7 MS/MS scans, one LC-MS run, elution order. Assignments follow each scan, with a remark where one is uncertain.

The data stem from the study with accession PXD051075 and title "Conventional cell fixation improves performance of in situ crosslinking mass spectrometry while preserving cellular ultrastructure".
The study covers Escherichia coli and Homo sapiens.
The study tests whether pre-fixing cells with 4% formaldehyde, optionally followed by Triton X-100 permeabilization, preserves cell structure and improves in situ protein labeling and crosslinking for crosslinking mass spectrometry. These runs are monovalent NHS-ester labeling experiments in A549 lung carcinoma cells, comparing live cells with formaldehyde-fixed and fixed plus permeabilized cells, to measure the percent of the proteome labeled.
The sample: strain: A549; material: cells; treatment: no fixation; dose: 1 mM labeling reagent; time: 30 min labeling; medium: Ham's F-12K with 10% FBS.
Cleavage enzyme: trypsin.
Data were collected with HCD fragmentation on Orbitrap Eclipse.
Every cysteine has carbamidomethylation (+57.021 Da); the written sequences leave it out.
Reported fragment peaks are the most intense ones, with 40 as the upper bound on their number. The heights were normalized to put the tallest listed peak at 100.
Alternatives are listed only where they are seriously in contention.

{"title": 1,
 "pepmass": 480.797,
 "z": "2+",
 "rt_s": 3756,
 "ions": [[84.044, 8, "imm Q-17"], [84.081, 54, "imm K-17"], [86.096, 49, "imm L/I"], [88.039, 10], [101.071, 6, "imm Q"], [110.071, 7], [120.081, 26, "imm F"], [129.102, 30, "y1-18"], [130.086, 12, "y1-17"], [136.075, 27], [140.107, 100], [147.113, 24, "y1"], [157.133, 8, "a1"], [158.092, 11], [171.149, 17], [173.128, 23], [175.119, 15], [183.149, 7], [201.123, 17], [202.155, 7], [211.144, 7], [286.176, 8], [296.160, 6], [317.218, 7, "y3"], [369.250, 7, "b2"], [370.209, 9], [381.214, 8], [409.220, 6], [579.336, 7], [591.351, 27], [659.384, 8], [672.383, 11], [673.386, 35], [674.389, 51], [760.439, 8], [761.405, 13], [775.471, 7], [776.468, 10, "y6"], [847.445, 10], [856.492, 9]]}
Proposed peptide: K[Propionyl]K[Propionyl]FQGIK
Match probability: 0.65
Alternative assignments: none found
Precursor neutral mass: 959.579 Da

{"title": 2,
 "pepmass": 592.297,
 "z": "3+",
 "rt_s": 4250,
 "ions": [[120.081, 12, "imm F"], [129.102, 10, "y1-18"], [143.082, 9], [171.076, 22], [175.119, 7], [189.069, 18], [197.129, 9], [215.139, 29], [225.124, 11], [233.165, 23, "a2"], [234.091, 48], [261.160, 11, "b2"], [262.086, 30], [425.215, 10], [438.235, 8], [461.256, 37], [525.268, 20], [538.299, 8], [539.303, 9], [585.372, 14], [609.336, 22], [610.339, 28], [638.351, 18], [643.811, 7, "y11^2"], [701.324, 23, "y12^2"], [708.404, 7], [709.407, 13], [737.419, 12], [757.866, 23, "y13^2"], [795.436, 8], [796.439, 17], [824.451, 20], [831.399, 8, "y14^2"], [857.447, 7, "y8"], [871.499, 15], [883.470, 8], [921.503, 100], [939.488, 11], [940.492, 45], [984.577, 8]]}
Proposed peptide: IFIN[Deamidated]NEWHDSVSGKK
Match probability: 0.85
Alternative assignments: IFINN[Deamidated]EWHDSVSGKK, probability 0.05
Precursor neutral mass: 1773.869 Da

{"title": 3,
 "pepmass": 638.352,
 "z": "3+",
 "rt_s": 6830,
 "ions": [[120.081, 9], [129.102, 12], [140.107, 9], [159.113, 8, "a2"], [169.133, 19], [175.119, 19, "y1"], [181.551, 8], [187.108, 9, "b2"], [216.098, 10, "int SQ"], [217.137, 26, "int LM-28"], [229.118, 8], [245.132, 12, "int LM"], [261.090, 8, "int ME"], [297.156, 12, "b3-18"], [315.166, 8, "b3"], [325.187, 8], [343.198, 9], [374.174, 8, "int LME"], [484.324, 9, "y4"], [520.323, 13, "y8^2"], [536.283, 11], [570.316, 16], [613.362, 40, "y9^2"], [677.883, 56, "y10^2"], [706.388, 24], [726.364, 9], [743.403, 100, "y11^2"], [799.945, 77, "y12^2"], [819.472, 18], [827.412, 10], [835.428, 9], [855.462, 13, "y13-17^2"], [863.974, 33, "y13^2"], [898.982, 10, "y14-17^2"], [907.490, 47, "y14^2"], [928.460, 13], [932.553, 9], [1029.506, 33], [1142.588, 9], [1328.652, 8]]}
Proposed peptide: VSQLMEWTNK[Propionyl]RPVIR
Match probability: 0.80
Alternative assignments: none found
Precursor neutral mass: 1912.034 Da

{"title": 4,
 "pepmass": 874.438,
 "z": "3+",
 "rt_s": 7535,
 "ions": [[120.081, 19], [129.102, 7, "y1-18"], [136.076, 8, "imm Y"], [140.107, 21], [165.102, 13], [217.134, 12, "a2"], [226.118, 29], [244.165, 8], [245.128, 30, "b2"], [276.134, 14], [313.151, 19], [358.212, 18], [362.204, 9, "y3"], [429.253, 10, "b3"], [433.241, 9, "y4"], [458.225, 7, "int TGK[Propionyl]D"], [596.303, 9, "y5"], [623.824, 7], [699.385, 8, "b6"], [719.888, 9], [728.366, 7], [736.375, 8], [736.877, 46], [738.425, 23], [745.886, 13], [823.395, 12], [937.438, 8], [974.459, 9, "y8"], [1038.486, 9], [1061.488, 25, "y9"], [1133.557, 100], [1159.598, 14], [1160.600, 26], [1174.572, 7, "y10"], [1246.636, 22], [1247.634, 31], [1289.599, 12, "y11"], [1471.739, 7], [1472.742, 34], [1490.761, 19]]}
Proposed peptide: IMK[Propionyl]AQAYQTGK[Propionyl]DISTNYYASQK
Match probability: 0.40
Alternative assignments: none found
Precursor neutral mass: 2620.292 Da

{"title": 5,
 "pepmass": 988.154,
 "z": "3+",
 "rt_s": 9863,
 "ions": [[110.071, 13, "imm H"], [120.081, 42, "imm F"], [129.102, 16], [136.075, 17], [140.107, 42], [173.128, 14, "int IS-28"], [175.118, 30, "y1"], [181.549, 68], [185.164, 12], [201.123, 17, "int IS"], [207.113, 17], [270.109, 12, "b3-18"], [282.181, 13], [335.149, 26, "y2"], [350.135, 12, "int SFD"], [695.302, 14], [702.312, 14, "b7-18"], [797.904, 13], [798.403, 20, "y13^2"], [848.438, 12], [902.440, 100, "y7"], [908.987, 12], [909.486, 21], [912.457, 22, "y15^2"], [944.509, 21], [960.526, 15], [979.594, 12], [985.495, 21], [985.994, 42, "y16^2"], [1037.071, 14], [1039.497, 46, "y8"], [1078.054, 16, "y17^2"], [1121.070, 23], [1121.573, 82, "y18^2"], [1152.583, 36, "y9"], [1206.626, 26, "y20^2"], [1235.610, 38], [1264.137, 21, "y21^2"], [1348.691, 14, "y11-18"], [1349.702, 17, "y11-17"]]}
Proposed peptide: EASFDGISK[Propionyl]FEVNN[Deamidated]TILHPEIVECR as its M+1 isotope
Match probability: 0.15
Alternative assignments: EASFDGISK[Propionyl]FEVN[Deamidated]NTILHPEIVECR as its M+1 isotope, probability 0.15; EASFDGISK[Propionyl]FEVNNTILHPEIVECR as its M+2 isotope, probability 0.10
Precursor neutral mass: 2961.440 Da (M+1 peak)

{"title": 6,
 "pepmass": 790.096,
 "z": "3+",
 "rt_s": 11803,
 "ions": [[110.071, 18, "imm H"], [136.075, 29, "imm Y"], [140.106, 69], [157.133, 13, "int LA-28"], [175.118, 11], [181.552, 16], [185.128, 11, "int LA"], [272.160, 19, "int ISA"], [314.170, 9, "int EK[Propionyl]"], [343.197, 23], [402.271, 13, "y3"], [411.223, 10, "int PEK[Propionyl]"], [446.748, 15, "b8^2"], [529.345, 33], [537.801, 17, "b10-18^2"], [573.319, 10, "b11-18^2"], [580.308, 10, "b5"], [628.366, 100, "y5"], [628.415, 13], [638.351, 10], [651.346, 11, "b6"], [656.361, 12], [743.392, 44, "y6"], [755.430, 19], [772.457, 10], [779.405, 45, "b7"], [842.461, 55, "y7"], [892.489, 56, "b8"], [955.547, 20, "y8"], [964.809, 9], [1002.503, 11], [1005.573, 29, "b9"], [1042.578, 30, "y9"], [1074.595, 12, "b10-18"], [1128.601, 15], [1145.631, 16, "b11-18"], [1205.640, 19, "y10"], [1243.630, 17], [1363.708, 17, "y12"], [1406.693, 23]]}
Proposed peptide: DIHTLAQLISAYSLVDPEK[Propionyl]AK
Match probability: 0.90
Alternative assignments: none found
Precursor neutral mass: 2367.266 Da

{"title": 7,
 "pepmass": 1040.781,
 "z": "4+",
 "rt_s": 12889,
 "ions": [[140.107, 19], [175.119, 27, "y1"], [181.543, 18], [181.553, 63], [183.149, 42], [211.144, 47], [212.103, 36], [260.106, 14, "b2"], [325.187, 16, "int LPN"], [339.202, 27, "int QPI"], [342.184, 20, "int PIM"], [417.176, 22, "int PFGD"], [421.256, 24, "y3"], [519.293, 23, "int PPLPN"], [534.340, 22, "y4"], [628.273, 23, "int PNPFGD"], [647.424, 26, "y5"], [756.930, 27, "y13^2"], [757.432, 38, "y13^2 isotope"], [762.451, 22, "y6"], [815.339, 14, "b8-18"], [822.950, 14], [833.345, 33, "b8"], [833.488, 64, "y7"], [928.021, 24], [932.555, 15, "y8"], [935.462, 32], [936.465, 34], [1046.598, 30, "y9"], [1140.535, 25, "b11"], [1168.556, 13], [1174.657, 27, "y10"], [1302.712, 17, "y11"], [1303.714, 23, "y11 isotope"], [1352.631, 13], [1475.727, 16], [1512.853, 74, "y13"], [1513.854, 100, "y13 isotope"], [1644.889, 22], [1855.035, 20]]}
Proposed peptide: MQSSIN[Deamidated]GNPPLPNPFGDPNLSQPIMPIQQNVADILFVR
Match probability: 0.70
Alternative assignments: MQSSINGN[Deamidated]PPLPNPFGDPNLSQPIMPIQQNVADILFVR, probability 0.15
Precursor neutral mass: 4159.095 Da